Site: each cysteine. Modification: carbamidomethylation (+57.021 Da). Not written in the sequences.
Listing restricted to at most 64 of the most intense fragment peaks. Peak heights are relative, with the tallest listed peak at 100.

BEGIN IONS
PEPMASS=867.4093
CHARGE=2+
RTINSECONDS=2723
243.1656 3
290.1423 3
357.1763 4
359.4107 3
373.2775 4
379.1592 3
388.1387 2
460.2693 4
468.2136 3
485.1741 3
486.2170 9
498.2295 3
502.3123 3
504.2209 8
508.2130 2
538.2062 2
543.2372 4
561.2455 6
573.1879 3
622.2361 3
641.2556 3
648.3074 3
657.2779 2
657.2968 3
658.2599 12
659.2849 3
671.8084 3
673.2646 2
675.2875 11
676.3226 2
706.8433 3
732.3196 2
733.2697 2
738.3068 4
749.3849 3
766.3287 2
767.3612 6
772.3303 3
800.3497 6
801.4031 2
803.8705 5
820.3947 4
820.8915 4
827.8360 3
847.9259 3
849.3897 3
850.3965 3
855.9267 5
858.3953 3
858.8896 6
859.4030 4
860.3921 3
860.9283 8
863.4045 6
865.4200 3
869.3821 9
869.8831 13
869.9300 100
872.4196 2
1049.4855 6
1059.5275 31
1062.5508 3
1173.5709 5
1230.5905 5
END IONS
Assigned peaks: 373.2775 y3 | 863.4045 y7 | 1059.5275 y9 | 1173.5709 y10 | 1230.5905 y11 | 504.2209 b5 | 561.2455 b6 | 675.2875 b7 | 243.1656 y2-NH3 | 671.8084 y12-NH3^2+ | 357.1763 b4-H2O | 486.2170 b5-H2O | 543.2372 b6-H2O | 657.2779 b7-H2O | 658.2599 b7-NH3 | 858.3953 precursor-H2O^2+ | 858.8896 precursor-NH3^2+
First choice: LSSSEGNPVDDMELIK (confidence 90%)
Mods: none; Elemental formula: C72H120N18O29S; Mass error: -8.6 ppm; Bonds covered: 5 of 15; Stretches of unproven order: L1-E5, P8-V9, D10-E13, L14-K16

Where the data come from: Digest: trypsin. The mass spectrometer used for acquisition was timsTOF Pro.